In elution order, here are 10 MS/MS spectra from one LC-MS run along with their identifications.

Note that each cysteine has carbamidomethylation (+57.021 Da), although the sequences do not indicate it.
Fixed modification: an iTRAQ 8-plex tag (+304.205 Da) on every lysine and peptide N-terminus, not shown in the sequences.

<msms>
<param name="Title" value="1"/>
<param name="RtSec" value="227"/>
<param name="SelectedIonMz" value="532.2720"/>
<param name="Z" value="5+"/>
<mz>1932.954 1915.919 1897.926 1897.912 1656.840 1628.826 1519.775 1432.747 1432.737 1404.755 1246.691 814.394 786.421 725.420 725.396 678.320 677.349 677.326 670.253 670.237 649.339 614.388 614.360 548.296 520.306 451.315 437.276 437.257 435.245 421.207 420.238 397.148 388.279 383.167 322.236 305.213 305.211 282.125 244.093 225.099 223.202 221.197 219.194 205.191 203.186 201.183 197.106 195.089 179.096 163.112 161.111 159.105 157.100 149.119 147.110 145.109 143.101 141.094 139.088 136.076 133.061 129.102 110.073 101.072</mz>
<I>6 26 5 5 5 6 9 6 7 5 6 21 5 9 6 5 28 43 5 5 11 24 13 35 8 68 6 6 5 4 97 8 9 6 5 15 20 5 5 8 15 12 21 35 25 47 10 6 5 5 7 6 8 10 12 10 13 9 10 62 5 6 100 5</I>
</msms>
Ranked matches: {"DQEHKGESHGSDQYK": 0.99}
Peak labels:
451.315,y1
614.388,y2
420.238,b1
548.296,b2
677.326,b3
814.394,b4
1246.691,b5
435.245,b6^3
1432.747,b7
1519.775,b8
1656.840,b9
1915.919,b12
725.420,y3-17
1897.926,b12-18
520.306,a2
649.339,a3
1404.755,a7
244.093,int DQ
101.072,immonium Q
110.073,immonium H
136.076,immonium Y
305.211,intact tag

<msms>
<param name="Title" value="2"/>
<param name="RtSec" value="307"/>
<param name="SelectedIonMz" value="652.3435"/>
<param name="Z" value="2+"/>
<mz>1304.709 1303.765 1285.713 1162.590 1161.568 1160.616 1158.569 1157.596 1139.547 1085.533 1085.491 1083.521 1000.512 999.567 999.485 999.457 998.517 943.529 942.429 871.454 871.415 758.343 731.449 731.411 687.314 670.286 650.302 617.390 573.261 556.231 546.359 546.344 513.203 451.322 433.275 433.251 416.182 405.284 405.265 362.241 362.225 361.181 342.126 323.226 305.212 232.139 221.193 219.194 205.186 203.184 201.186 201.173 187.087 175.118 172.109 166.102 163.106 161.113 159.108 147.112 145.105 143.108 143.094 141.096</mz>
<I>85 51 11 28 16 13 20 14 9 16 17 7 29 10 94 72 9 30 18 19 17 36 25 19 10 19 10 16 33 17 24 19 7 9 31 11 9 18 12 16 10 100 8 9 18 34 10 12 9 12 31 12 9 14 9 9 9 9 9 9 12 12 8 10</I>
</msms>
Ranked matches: {"GAIANPDEGR": 0.99}
Peak labels:
175.118,y1
232.139,y2
361.181,y3
573.261,y5
687.314,y6
758.343,y7
871.415,y8
362.241,b1
433.275,b2
546.359,b3
617.390,b4
731.449,b5
943.529,b7
556.231,y5-17
670.286,y6-17
405.284,a2
305.212,intact tag

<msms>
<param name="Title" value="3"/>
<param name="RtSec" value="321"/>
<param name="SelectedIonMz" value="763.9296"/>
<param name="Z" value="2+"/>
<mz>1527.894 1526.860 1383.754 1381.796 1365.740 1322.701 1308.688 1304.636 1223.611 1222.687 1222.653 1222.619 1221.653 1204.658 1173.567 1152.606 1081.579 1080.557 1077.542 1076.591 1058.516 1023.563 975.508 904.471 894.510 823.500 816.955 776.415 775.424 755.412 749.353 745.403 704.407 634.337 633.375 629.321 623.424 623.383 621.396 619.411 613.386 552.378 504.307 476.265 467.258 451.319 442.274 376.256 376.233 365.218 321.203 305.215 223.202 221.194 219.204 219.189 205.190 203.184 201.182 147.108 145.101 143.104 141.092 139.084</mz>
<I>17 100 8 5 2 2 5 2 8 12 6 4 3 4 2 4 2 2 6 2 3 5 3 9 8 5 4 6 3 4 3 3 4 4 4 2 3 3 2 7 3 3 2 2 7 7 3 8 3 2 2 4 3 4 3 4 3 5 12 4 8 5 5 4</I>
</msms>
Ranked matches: {"AQEAAEATK": 0.90}
Peak labels:
451.319,y1
894.510,y6
1023.563,y7
376.256,b1
504.307,b2
775.424,b5
904.471,b6
975.508,b7
755.412,parent-17^2
1526.860,parent
305.215,intact tag

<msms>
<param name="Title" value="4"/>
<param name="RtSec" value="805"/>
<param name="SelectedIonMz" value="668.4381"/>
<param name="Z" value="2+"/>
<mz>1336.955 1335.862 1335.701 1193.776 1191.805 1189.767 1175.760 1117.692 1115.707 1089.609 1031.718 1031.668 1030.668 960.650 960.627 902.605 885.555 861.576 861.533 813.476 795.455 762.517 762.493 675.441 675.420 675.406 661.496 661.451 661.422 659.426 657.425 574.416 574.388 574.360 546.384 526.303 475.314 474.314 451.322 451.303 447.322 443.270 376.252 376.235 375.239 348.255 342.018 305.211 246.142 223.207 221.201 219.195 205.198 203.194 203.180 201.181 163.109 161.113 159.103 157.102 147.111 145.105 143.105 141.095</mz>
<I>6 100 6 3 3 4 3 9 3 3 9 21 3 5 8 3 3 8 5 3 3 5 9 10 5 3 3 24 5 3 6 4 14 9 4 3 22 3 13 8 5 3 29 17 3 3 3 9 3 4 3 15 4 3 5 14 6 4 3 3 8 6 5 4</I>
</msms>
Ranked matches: {"AVVTPLK": 0.95}
Peak labels:
451.322,y1
661.451,y3
762.493,y4
861.576,y5
960.650,y6
376.252,b1
475.314,b2
574.388,b3
675.441,b4
885.555,b6
657.425,b4-18
348.255,a1
447.322,a2
546.384,a3
305.211,intact tag

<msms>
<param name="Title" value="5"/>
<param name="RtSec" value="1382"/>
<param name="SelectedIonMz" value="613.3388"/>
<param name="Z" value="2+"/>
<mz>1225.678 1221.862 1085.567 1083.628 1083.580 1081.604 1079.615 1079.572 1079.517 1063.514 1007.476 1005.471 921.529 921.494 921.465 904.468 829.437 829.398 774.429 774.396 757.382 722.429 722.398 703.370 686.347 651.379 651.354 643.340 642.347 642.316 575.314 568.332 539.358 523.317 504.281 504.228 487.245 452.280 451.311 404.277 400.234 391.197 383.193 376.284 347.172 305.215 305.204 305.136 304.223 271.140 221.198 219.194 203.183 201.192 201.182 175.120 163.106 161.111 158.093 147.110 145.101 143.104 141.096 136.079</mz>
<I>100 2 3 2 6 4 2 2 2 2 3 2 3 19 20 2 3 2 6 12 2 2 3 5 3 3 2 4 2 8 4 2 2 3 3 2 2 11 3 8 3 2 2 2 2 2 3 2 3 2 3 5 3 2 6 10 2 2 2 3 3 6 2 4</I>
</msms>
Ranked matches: {"FAQALSER": 0.99}
Peak labels:
175.120,y1
391.197,y3
504.281,y4
575.314,y5
703.370,y6
774.396,y7
452.280,b1
523.317,b2
651.379,b3
158.093,y1-17
487.245,y4-17
686.347,y6-17
757.382,y7-17
1225.678,parent
305.215,intact tag

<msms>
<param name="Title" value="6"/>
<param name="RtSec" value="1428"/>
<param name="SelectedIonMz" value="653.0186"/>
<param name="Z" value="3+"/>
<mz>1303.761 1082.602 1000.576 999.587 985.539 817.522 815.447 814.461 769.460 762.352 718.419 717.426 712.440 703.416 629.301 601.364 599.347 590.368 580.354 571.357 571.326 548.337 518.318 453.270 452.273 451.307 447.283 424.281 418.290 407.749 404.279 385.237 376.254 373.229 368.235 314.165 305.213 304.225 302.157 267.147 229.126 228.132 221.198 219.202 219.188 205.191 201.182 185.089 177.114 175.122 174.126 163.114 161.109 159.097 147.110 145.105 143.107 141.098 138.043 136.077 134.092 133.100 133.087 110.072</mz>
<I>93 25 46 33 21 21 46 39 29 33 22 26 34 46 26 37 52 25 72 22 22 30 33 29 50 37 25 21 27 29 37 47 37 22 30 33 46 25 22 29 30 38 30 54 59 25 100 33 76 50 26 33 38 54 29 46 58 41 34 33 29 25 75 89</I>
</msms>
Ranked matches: {"FFLGTDSAPHEK": 0.99}
Peak labels:
580.354,y2
717.426,y3
814.461,y4
452.273,b1
599.347,b2
712.440,b3
769.460,b4
985.539,b6
424.281,a1
571.357,a2
110.072,immonium H
305.213,intact tag

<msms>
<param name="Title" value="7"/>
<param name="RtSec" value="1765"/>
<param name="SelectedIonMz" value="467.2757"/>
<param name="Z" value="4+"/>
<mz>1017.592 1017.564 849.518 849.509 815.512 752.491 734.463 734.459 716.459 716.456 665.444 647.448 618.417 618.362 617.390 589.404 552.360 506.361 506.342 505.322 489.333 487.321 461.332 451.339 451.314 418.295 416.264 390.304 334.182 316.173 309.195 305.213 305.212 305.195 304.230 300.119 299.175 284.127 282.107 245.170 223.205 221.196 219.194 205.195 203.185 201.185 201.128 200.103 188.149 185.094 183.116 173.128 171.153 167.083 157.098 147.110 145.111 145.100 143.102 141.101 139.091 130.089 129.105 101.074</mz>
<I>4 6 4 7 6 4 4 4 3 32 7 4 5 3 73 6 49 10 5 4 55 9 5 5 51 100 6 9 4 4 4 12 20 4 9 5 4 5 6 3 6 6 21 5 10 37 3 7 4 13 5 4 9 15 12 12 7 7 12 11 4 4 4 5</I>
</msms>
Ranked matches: {"LAQVVSDPSLTK": 0.99}
Peak labels:
451.314,y1
552.360,y2
665.444,y3
752.491,y4
418.295,b1
489.333,b2
617.390,b3
716.459,b4
1017.592,b7
647.448,y3-18
734.463,y4-18
416.264,y5-18^2
390.304,a1
461.332,a2
589.404,a3
200.103,int AQ
282.107,int SDP-18
300.119,int SDP
305.212,intact tag

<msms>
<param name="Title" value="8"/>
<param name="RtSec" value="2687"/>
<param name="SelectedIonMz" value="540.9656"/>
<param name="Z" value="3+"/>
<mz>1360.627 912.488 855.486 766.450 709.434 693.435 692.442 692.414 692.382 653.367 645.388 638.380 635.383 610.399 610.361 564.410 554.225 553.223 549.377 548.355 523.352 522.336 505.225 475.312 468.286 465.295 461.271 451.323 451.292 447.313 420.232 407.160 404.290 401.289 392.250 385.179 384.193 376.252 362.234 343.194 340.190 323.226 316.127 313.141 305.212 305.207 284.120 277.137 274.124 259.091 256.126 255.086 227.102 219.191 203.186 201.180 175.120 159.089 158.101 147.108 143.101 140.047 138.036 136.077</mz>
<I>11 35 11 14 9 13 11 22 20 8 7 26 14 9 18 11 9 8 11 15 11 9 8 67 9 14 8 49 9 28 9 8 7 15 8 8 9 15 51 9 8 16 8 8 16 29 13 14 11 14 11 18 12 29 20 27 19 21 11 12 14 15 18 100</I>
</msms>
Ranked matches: {"GLYAGYGSFLLR": 0.99}
Peak labels:
175.120,y1
401.289,y3
548.355,y4
635.383,y5
692.414,y6
855.486,y7
912.488,y8
362.234,b1
475.312,b2
638.380,b3
766.450,b5
610.399,a3
136.077,immonium Y
305.212,intact tag

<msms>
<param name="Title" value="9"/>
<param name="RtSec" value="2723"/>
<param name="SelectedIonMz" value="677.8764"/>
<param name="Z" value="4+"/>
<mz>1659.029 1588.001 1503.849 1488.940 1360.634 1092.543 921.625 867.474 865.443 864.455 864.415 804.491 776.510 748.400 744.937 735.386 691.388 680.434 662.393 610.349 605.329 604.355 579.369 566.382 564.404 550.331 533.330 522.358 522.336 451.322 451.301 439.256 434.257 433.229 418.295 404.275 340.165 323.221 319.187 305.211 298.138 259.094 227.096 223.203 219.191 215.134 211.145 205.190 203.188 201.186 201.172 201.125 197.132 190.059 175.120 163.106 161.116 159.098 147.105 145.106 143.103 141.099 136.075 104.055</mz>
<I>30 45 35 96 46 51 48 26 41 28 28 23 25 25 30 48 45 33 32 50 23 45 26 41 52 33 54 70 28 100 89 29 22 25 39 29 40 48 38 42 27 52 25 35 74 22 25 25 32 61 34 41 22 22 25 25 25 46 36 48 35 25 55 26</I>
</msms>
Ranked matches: {"LDAMELDLSSMESVKK": 0.90}
Peak labels:
451.322,y1
1503.849,y8
418.295,b1
533.330,b2
604.355,b3
864.455,b5
1092.543,b7
104.055,immonium M
305.211,intact tag

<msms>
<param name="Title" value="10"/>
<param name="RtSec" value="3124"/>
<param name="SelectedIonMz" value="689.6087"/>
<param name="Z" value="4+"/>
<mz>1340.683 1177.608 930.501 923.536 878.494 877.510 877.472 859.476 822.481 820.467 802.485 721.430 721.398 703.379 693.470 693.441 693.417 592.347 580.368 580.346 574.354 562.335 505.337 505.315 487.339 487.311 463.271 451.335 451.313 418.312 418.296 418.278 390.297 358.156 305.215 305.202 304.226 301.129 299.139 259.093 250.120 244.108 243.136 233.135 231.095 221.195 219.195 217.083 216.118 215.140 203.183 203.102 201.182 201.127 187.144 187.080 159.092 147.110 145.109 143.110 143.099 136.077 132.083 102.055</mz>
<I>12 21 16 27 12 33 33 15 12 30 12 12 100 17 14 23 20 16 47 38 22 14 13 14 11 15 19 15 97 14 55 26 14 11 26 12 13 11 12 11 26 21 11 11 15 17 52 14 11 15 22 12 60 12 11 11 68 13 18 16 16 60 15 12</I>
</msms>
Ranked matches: {"LSSEVGWNYYDTITELEK": 0.99}
Peak labels:
451.313,y1
580.368,y2
693.441,y3
822.481,y4
923.536,y5
418.296,b1
505.337,b2
721.398,b4
820.467,b5
877.510,b6
1177.608,b8
1340.683,b9
487.311,b2-18
574.354,b3-18
703.379,b4-18
859.476,b6-18
390.297,a1
187.144,int TI-28
203.102,int TE-28
215.140,int TI
231.095,int TE
244.108,int GW
301.129,int WN
102.055,immonium E
136.077,immonium Y
159.092,immonium W

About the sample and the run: Derived from Arachis hypogaea. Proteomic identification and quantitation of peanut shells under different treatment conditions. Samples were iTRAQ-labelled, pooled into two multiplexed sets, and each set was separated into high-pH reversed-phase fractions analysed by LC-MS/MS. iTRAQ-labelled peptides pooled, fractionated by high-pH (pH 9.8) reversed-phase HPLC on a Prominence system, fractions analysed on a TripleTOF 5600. Conditions of this sample: run type: fraction series; material: shell; extract: high-pH reversed-phase peptide fraction; itraq channels: mixed treatment conditions. Digested with trypsin. Which instrument? TripleTOF 5600.